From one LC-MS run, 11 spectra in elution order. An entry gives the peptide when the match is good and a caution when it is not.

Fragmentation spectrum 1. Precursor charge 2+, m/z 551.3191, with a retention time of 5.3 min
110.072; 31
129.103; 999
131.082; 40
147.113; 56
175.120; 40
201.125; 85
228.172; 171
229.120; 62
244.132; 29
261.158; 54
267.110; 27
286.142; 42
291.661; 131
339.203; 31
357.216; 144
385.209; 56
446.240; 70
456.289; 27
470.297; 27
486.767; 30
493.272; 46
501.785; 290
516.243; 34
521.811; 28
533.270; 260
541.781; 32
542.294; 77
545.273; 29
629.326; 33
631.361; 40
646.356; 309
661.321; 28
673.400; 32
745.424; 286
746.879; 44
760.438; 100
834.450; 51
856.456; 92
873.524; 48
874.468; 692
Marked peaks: 129.103 = y1-H2O, 147.113 = y1, 201.125 = int. IS, 228.172 = b2, 229.120 = int. EV, 244.132 = y2-NH3, 261.158 = y2, 339.203 = b3-H2O, 357.216 = b3, 446.240 = y4, 456.289 = b4, 470.297 = int. KEVI, 493.272 = y9-NH3^2, 501.785 = y9^2, 516.243 = y5-NH3, 533.270 = y5, 629.326 = y6-NH3, 646.356 = y6, 745.424 = y7, 856.456 = y8-H2O, 874.468 = y8
Putative peptide: VKEVISGQNK
Confidence in the match: confident
Bonds covered: 8 of 9
Organism: Acididesulfobacillus acetoxydans

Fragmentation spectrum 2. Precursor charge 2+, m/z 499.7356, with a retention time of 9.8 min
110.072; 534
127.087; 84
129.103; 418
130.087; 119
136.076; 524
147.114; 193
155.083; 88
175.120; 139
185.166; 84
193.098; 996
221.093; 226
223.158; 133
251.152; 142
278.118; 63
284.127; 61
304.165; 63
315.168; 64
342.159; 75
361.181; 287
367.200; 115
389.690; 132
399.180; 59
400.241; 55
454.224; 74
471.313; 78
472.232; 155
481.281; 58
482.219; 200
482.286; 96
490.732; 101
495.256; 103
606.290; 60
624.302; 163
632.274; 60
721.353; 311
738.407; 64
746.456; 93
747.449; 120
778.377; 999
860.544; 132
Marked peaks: 127.087 = int. GP-CO, 129.103 = y1-H2O, 130.087 = y1-NH3, 136.076 = imm. Y, 147.114 = y1, 155.083 = int. GP, 193.098 = a2, 221.093 = b2, 278.118 = b3, 284.127 = int. GPE, 361.181 = y6^2, 367.200 = y3, 389.690 = y7^2, 490.732 = precursor-H2O^2, 495.256 = y4, 606.290 = y5-H2O, 624.302 = y5, 632.274 = b6, 721.353 = y6, 778.377 = y7
Putative peptide: GYGPEQGYK
Confidence in the match: confident
Bonds covered: 6 of 8
Organism: Acididesulfobacillus acetoxydans

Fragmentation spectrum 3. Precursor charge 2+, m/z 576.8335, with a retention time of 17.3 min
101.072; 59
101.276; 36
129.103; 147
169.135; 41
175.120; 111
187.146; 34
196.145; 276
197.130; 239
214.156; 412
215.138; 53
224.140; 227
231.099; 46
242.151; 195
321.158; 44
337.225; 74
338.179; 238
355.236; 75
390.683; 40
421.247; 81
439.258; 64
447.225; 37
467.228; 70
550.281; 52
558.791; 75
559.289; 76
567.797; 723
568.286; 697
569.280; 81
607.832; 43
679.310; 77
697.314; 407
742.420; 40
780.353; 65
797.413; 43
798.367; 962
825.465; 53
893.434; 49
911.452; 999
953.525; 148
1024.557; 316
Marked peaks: 101.072 = imm. Q, 175.120 = y1, 321.158 = y2-NH3, 825.465 = y6, 953.525 = y8, 1024.557 = y9
Putative peptide: KAGAQVLFYR
Confidence in the match: probable
Bonds covered: 4 of 9
Organism: Acididesulfobacillus acetoxydans
Apparently also in the isolation window: QLLTETEYR, 2+, precursor 576.80. Ions: 242.151 = b2, 355.236 = b3, 467.228 = y3, 697.314 = y5, 798.367 = y6, 911.452 = y7

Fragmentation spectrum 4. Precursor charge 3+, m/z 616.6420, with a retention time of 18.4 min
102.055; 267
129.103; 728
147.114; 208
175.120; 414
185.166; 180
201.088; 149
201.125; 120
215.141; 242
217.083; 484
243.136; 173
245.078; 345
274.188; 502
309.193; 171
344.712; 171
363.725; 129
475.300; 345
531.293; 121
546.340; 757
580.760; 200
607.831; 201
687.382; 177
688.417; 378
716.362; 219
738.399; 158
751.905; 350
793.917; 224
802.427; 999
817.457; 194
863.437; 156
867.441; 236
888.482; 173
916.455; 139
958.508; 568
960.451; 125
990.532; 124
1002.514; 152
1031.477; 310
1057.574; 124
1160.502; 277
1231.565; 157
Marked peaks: 102.055 = imm. E, 129.103 = y1-H2O, 147.114 = y1, 201.088 = int. AE, 215.141 = int. IT, 217.083 = a2, 245.078 = b2, 309.193 = y6^2, 344.712 = y7^2, 475.300 = y4, 546.340 = y5, 580.760 = b10^2, 687.382 = y13^2, 688.417 = y7, 751.905 = y14^2, 793.917 = y15-NH3^2, 802.427 = y15^2, 817.457 = y8, 1031.477 = b9, 1160.502 = b10, 1231.565 = b11
Putative peptide: DETEDRITAEAAAATRK
Confidence in the match: confident
Bonds covered: 9 of 16
Organism: Acididesulfobacillus acetoxydans
Apparently also in the isolation window: VLRFPSEEVR, 2+, precursor 616.35. Ions: 175.120 = y1, 274.188 = y2, 716.362 = y6, 863.437 = y7, 958.508 = b8, 1057.574 = b9

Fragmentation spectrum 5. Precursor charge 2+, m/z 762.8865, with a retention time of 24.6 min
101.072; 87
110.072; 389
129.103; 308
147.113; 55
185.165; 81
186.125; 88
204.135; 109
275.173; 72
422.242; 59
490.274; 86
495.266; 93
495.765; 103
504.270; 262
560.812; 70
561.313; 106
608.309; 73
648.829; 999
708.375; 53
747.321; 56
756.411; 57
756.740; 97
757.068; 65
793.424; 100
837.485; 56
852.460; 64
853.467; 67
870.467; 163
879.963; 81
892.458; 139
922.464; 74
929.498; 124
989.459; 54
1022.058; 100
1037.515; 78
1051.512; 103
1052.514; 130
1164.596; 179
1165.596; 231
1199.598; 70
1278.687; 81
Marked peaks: 648.829 = y12^2, 989.459 = y9, 1199.598 = y11
Putative peptide: EVPPLEIAGEEEGR
Confidence in the match: probable
Bonds covered: 3 of 13
Organism: Acididesulfobacillus acetoxydans
Apparently also in the isolation window: GGQGKVEITHILEEGKGEFAGK, 3+, precursor 762.07. Ions: 147.113 = y1, 204.135 = y2, 275.173 = y3, 422.242 = y4, 608.309 = y6, 793.424 = y8, 870.467 = b9, 922.464 = y9, 1051.512 = y10, 1164.596 = y11

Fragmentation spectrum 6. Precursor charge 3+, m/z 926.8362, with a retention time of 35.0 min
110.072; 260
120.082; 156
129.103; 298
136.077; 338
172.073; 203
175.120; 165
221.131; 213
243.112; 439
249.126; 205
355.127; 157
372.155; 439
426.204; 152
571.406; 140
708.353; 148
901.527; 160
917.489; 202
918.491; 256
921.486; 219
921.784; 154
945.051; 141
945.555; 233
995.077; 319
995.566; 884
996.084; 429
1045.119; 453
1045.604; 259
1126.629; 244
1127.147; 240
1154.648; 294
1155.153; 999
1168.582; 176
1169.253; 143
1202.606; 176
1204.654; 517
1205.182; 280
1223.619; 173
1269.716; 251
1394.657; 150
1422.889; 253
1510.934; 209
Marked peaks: 120.082 = imm. F, 136.077 = imm. Y, 172.073 = b2, 175.120 = y1, 243.112 = b3, 355.127 = b4-NH3, 372.155 = b4, 995.077 = y19^2, 1154.648 = y22^2, 1422.889 = y13
Putative peptide: NGAEVGYVTSGSFSPTLNKNIALALVR
Confidence in the match: probable
Bonds covered: 7 of 26
Organism: Acididesulfobacillus acetoxydans

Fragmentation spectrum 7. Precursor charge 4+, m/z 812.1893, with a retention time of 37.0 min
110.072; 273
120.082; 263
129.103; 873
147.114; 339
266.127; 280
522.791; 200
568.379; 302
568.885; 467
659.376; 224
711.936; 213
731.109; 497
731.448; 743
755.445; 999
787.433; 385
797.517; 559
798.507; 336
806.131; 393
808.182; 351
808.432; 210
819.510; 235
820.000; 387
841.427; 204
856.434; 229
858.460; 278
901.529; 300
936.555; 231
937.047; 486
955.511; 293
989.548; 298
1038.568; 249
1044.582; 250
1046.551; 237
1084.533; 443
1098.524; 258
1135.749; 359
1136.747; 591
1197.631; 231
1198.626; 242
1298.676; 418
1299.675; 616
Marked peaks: 120.082 = imm. F, 711.936 = y13^2, 755.445 = y14^2, 819.510 = y15^2, 841.427 = b7, 936.555 = y17^2, 1098.524 = b9
Putative peptide: DRLPTEEEQFEAYKSVLATMAPRPVVIR
Confidence in the match: possible
Apparently also in the isolation window: AGDLRVEDVELTPLKPLEVLVK, 3+, precursor 811.81. Ions: 147.114 = y1, 797.517 = y7, 1084.533 = b10, 1135.749 = y10, 1298.676 = b12

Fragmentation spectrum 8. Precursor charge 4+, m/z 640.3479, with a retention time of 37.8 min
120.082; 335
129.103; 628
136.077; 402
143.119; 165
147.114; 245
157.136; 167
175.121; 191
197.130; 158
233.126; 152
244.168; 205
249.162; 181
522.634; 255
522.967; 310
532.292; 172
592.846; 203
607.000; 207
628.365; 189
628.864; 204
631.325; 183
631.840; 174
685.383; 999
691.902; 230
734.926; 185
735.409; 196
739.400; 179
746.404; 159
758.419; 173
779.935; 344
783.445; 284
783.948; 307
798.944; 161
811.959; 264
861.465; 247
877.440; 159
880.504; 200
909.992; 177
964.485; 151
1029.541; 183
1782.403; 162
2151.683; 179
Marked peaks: 175.121 = y1, 522.634 = y14^3, 522.967 = y14^3+i, 532.292 = b5-NH3, 592.846 = y10^2, 628.365 = y11^2, 628.864 = y11^2+i, 685.383 = y12^2, 734.926 = y13^2, 783.445 = y14^2, 783.948 = y14^2+i, 811.959 = y15^2
Putative peptide: QVHIASEGNGPVNALDQALREALR
Confidence in the match: probable
Bonds covered: 7 of 23
Organism: Acididesulfobacillus acetoxydans

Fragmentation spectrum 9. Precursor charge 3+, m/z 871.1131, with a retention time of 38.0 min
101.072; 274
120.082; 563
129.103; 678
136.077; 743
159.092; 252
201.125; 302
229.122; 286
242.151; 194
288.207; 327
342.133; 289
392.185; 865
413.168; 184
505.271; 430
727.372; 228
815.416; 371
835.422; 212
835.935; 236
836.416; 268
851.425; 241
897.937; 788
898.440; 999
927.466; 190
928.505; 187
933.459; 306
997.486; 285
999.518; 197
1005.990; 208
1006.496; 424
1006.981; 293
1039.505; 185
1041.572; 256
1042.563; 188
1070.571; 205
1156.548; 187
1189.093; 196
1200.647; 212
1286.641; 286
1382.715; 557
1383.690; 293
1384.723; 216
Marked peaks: 120.082 = imm. F, 129.103 = y1-H2O, 136.077 = imm. Y, 201.125 = a2, 229.122 = b2, 242.151 = int. LGA, 342.133 = int. PED, 392.185 = b3, 413.168 = int. APED, 505.271 = b4, 727.372 = y13^2, 897.937 = y16^2, 898.440 = y16^2+i, 933.459 = y17^2, 997.486 = y19^2, 1041.572 = y9, 1382.715 = y12
Putative peptide: DLYLLGAAPEDAPDEPTHLELGFK
Confidence in the match: probable
Bonds covered: 9 of 23
Organism: Acididesulfobacillus acetoxydans

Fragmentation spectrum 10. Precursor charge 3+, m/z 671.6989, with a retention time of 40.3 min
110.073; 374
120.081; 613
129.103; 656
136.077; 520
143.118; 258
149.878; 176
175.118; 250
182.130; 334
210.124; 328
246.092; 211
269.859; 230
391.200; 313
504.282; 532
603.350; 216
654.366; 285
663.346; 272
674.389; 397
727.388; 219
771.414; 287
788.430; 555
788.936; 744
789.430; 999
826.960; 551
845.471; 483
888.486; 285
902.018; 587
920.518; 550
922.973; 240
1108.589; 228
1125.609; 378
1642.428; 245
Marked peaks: 175.118 = y1, 246.092 = b2, 391.200 = y3, 504.282 = y4, 603.350 = y5, 674.389 = y6, 771.414 = y14^2, 888.486 = y8, 1108.589 = b10-NH3, 1125.609 = b10
Putative peptide: MNLLPKGEEIVDAVISER
Confidence in the match: probable
Bonds covered: 8 of 17
Organism: Acididesulfobacillus acetoxydans

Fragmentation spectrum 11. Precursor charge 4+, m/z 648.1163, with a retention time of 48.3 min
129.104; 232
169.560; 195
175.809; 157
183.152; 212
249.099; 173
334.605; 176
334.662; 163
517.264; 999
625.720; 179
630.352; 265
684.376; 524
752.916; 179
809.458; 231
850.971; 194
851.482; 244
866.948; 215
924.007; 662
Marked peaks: 129.104 = y1-H2O, 517.264 = y5, 630.352 = y6, 684.376 = b6, 752.916 = b14^2, 809.458 = b15^2, 850.971 = b16-H2O^2, 851.482 = b16-NH3^2, 924.007 = b17^2
Putative peptide: IRVEDAVGSVLLHDLTQILPGESK
Confidence in the match: probable
Bonds covered: 6 of 23
Organism: Acididesulfobacillus acetoxydans

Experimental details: Species: Acididesulfobacillus acetoxydans. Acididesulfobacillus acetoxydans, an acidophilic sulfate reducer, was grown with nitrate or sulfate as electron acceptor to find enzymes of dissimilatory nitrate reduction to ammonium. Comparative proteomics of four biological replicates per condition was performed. Conditions of this sample: strain: DSM 29876; material: cells; medium: anoxic basal medium with glycerol and yeast extract; time: mid-exponential phase; treatment: nitrate as electron acceptor (20 mM nitrate). The protease used was trypsin. Instrument: Orbitrap Exploris 480 (fragmentation by HCD).